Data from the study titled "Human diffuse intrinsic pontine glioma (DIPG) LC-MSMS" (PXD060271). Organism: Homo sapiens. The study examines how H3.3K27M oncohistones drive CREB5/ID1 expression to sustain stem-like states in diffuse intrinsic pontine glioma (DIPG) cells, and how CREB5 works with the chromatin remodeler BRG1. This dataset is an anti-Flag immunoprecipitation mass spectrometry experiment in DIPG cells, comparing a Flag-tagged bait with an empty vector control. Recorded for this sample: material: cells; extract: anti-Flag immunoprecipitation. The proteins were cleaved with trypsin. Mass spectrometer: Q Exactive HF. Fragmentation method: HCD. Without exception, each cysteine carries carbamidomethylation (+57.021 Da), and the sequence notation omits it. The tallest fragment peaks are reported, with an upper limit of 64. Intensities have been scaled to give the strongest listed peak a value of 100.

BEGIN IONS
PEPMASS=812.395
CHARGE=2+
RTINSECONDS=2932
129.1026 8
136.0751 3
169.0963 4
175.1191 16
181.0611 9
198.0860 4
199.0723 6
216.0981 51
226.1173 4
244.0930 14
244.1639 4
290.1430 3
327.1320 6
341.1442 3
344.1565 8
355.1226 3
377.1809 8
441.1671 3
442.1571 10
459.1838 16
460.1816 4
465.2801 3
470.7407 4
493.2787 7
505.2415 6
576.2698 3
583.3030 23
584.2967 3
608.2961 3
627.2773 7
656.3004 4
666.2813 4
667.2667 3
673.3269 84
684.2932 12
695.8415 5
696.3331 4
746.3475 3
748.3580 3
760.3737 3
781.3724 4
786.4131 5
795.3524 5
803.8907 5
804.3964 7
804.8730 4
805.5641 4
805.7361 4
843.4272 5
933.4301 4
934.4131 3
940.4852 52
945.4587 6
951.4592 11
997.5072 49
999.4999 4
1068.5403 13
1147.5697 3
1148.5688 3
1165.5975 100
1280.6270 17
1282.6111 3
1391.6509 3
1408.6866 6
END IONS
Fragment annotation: [(169.0963, "internal PA"), (175.1191, "y1"), (198.0860, "b2-H2O"), (199.0723, "b2-NH3"), (216.0981, "b2"), (226.1173, "internal PAG"), (244.0930, "internal QD"), (290.1430, "y2"), (327.1320, "b3-NH3"), (341.1442, "internal QDP"), (344.1565, "b3"), (377.1809, "y3"), (441.1671, "b4-H2O"), (442.1571, "b4-NH3"), (459.1838, "b4"), (470.7407, "y9^2+"), (493.2787, "internal PAGPGL"), (505.2415, "y4"), (576.2698, "y5"), (583.3030, "y12^2+"), (627.2773, "b6"), (656.3004, "y6-NH3"), (666.2813, "b7-H2O"), (667.2667, "b7-NH3"), (673.3269, "y6"), (684.2932, "b7"), (695.8415, "y14-H2O^2+"), (696.3331, "y14-NH3^2+"), (760.3737, "y15-NH3^2+"), (786.4131, "y7"), (803.8907, "prec-NH3^2+"), (804.3964, "prec-NH3^2+ isotope"), (843.4272, "y8"), (933.4301, "b10-H2O"), (934.4131, "b10-NH3"), (940.4852, "y9"), (951.4592, "b10"), (997.5072, "y10"), (1068.5403, "y11"), (1147.5697, "y12-H2O"), (1148.5688, "y12-NH3"), (1165.5975, "y12"), (1280.6270, "y13"), (1391.6509, "y14-NH3"), (1408.6866, "y14")]
Possible peptides: {"SQQDPAGPGLPAQSDR": 0.99}
Elemental formula: C66H106N22O26 | Species: Homo sapiens | Precursor neutral mass: 1622.775 Da | Order taken from the database: S1-Q2